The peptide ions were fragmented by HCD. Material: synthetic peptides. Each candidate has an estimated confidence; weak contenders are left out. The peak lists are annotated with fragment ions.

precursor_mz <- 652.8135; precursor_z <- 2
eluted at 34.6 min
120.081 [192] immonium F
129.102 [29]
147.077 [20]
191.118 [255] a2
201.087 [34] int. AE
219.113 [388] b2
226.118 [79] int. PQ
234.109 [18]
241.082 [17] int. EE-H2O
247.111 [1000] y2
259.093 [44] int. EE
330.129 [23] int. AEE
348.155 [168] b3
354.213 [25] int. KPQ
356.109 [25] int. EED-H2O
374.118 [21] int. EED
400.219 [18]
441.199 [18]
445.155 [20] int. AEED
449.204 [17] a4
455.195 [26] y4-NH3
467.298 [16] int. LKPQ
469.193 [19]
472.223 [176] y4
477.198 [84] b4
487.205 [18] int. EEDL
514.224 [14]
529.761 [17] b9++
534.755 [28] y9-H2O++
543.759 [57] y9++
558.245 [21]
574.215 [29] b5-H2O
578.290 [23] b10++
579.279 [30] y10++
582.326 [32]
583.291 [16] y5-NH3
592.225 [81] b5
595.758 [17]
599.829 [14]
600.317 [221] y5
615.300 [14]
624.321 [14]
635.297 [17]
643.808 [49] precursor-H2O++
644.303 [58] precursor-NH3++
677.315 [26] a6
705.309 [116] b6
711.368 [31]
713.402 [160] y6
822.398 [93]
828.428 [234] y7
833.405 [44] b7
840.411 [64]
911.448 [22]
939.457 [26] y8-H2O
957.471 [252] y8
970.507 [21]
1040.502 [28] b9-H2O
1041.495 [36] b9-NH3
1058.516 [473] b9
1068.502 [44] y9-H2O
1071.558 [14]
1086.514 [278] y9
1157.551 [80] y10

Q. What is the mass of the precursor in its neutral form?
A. 1303.612 Da, which is the difference m/z − 1.00728 multiplied by 2.

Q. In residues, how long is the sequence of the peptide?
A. 11 residues long.

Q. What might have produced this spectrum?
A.
1. FAEEDLKPQPM (prob. 99%)

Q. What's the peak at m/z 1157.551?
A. Assignment for m/z 1157.551: y10, i.e. the last 10 residues (AEEDLKPQPM), charge 1+.

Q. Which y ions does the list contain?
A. y2, y4, y5, y6, y7, y8, y9 and y10.

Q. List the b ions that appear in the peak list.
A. b2, b3, b4, b5, b6, b7, b9 and b10.